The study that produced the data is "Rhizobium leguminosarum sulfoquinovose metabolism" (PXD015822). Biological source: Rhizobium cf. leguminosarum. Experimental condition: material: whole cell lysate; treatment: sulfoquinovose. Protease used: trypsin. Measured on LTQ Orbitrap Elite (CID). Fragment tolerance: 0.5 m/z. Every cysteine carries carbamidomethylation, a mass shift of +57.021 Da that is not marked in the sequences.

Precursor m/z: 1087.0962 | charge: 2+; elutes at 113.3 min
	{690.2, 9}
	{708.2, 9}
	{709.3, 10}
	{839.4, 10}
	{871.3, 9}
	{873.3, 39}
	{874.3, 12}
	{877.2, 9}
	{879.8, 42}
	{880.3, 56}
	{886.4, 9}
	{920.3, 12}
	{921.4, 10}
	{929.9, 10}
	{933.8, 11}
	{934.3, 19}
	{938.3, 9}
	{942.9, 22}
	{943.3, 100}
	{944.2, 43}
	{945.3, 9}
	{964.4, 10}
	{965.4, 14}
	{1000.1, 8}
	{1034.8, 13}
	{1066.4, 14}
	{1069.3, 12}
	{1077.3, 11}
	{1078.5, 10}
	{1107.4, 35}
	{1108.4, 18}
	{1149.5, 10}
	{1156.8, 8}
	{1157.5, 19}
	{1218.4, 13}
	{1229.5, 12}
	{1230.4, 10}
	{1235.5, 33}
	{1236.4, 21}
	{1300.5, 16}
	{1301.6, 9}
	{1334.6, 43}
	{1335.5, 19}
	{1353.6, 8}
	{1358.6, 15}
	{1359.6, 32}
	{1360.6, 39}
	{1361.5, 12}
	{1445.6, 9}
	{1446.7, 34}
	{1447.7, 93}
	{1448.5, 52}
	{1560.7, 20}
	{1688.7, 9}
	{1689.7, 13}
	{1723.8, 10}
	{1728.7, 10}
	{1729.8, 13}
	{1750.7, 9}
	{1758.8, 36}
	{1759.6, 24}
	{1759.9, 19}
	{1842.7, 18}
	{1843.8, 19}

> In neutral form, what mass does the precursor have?
The expression (m/z − 1.00728) × 2 evaluates to 2172.178 Da.

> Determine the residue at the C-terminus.
Lysine, i.e. K.

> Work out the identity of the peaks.
b7-H2O: 708.2
b8: 839.4
y9: 873.3
y9 13C: 874.3
y17++: 880.3
b9: 938.3
b10: 1066.4
y11: 1107.4
y11 13C: 1108.4
b11: 1229.5
b11 13C: 1230.4
y12: 1235.5
y12 13C: 1236.4
b12: 1300.5
b12 13C: 1301.6
y13: 1334.6
y13 13C: 1335.5
y14: 1447.7
y14 13C: 1448.5
y15: 1560.7
y17: 1758.8
y17 13C: 1759.6
b18: 1842.7
b18 13C: 1843.8

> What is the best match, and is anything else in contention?
SLDVPTIIVQYAGDAEAVALK - 90%